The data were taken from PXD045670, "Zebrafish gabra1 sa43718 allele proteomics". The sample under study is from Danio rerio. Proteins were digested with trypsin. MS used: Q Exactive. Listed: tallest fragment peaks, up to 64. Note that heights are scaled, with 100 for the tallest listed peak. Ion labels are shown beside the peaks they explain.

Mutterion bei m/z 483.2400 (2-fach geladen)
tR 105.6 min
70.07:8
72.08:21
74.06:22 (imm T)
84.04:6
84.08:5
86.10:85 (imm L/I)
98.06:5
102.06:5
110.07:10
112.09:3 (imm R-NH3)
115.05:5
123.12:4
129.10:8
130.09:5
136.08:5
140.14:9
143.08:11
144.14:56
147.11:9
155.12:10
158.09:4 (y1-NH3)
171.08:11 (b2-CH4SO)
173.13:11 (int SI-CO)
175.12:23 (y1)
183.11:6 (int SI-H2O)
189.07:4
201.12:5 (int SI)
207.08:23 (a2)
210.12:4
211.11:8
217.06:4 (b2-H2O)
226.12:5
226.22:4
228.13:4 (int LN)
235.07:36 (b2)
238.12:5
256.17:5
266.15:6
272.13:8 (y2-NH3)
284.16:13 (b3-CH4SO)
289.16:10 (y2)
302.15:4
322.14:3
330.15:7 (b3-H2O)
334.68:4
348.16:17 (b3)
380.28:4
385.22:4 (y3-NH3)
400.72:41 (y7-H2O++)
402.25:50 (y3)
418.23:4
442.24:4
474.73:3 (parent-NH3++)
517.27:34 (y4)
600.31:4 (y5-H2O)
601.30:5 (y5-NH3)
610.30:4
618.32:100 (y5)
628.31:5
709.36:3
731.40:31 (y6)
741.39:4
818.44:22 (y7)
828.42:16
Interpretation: M[+15.9949]SITDLNR
Estimated confidence: 0.99
Close rivals: none
Mods: oxidation on M1; Formula: C38H68N12O15S; Backbone bonds with an ion: 7 of 7; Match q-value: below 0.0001; From protein: Ribosomal protein L4 (rpl4, Q7ZW95); Residues: 284-291; Taxon: Danio rerio; Measured neutral mass: 964.465 Da; Order taken from the database: none